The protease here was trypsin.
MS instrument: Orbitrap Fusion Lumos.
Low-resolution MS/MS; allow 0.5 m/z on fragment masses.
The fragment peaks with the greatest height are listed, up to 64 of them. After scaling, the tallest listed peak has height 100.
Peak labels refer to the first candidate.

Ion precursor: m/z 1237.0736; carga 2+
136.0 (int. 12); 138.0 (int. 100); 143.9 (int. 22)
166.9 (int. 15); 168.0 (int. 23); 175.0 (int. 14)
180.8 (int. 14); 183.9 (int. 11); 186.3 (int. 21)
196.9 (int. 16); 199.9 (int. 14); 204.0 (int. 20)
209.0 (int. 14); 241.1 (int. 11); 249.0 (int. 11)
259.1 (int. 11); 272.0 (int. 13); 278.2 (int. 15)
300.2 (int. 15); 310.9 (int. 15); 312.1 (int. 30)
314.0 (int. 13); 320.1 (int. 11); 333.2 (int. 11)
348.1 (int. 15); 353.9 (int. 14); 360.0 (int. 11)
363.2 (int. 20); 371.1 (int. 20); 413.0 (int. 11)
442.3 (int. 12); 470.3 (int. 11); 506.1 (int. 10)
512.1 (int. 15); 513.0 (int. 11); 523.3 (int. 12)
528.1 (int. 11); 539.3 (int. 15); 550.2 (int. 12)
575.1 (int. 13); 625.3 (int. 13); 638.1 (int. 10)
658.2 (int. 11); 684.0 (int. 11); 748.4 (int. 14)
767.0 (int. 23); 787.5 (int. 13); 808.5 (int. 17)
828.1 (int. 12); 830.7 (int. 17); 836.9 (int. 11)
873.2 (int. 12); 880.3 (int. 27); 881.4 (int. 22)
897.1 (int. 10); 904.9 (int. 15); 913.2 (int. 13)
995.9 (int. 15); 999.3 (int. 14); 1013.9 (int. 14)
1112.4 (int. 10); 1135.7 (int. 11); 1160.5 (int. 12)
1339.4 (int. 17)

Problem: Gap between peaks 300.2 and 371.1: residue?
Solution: gap=70.9; residue=alanine (A); residue mass=71.0

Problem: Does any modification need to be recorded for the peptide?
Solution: Yes. On the peptide: oxidation on M5 and oxidation on M7.

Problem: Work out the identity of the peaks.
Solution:
175.0: y1 +R
312.1: y2 +H
539.3: y4 +VQ
880.3: y7 +LEV
300.2: b2 +WL
371.1: b3 +A
272.0: a2

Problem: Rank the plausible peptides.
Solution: WLAEM[Oxidation]EM[Oxidation]PDTLEDLEVVQHR, very high, 99%